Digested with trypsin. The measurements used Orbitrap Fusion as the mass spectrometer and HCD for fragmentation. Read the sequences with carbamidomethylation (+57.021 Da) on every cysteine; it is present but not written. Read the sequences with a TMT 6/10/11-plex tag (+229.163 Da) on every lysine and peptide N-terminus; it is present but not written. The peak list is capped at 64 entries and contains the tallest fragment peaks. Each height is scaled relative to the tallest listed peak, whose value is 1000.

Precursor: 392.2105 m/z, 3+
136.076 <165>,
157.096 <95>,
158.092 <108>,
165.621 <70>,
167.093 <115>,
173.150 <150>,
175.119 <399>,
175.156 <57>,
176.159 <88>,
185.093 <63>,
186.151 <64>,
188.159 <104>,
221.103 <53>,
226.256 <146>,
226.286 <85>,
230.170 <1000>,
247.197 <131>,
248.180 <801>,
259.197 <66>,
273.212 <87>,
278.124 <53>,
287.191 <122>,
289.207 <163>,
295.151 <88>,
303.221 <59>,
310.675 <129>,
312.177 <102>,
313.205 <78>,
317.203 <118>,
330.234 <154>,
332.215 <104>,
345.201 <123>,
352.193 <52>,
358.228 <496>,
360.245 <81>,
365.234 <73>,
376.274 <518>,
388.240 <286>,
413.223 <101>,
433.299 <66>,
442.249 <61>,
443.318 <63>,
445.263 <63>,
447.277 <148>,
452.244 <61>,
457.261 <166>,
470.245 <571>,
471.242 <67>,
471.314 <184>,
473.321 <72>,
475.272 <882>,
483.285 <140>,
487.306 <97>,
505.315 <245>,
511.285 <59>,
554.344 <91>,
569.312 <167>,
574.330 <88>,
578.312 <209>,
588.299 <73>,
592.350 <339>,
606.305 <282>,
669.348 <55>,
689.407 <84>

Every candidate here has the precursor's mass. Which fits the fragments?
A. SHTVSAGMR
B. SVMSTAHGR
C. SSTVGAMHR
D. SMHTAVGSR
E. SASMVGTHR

E = SASMVGTHR.

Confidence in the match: secure
Annotation:
ion	m/z
y1	175.119
y2	312.177
y3	413.223
y4	470.245
y5	569.312
b1	317.203
b2	388.240
b3	475.272
b4	606.305
y1-17	158.092
y2-17	295.151
y4-18	452.244
b3-18	457.261
b4-18	588.299
a1	289.207
a2	360.245
a3	447.277
a4	578.312
whole tag	230.170